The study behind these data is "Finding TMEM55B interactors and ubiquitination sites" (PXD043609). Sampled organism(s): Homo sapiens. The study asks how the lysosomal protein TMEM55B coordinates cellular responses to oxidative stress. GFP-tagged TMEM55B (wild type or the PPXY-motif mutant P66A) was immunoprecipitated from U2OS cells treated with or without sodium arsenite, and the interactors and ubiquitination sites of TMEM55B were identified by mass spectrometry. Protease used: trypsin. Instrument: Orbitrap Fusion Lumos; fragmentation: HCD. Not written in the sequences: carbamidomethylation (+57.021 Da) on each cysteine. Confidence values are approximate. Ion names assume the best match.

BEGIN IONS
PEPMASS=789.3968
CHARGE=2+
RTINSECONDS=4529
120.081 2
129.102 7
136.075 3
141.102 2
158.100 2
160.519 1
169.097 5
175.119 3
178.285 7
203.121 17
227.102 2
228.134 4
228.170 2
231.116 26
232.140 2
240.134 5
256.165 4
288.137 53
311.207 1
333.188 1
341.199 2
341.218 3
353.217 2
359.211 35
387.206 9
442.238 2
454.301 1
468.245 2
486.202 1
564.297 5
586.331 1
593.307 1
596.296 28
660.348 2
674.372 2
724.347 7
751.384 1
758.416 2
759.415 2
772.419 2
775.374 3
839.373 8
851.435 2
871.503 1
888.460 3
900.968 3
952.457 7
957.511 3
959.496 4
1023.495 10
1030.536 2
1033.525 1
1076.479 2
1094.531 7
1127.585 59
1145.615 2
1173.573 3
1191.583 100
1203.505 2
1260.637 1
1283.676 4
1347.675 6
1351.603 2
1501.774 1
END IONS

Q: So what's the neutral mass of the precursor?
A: Neutral mass = 2 × (m/z − 1.00728) = 1576.779 Da.

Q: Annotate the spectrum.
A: 175.119: y1; 232.140: y2; 333.188: y3; 593.307: y5; 724.347: y6; 839.373: y7; 952.457: y8; 1023.495: y9; 1094.531: y10; 1191.583: y11; 596.296: y11²⁺; 1347.675: y13; 231.116: b2; 288.137: b3; 387.206: b4; 660.348: y6-CH4SO; 775.374: y7-CH4SO; 888.460: y8-CH4SO; 959.496: y9-CH4SO; 1030.536: y10-CH4SO; 1127.585: y11-CH4SO; 1173.573: y11-H2O; 564.297: y11-CH4SO²⁺; 1283.676: y13-CH4SO; 203.121: a2; 359.211: a4; 141.102: int(PA-CO); 169.097: int(PA); 240.134: int(PAA); 256.165: int(VGV); 353.217: int(VGVP); 468.245: int(PAALD)

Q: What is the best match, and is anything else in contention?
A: MVGVPAALDMM(ox)LTGR
How sure: fairly confident, 95%
Runners-up: MVGVPAALDM(ox)MLTGR (doubtful, 5%)